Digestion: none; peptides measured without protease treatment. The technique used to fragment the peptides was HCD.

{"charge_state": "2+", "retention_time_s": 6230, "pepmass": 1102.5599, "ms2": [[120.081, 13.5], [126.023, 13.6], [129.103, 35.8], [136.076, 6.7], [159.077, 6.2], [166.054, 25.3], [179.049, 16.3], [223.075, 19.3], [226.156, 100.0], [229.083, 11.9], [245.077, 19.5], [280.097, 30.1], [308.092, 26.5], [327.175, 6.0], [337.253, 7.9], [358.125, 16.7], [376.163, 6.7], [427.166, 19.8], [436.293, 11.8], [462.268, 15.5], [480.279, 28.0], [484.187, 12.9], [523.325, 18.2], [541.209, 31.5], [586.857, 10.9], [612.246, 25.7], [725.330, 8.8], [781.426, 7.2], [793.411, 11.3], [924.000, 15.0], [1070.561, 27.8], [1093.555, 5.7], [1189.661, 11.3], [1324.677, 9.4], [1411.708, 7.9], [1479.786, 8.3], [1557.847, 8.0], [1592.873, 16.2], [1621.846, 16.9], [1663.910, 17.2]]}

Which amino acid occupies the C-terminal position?
M = methionine.

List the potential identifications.
(ac)-ADEPKPISPFKNLLAGGFGGM(ox)
Reliability: very high

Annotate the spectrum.
166.05: y1 +M(ox), 223.08: y2 +G, 280.10: y3 +G, 427.17: y4 +F, 484.19: y5 +G, 541.21: y6 +G, 612.25: y7 +A, 725.33: y8 +L, 1324.68: y13, 1411.71: y14 +S, 1621.85: y16 +PI, 924.00: y18(2+) +PK, 229.08: b2 +(ac)-AD, 358.13: b3 +E, 793.41: b7, 1479.79: b13, 1592.87: b14 +L, 1663.91: b15 +A, 159.08: y2-CH4SO, 1557.85: y16-CH4SO, 1070.56: precursor-CH4SO(2+), 1093.56: precursor-H2O(2+), 226.16: int PK, 245.08: int DE, 436.29: int PKPI, 523.33: int PKPIS, 120.08: imm F

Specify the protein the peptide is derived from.
Mitochondrial carnitine/acylcarnitine carrier protein (Slc25a20, Q9Z2Z6), residues 2 to 22.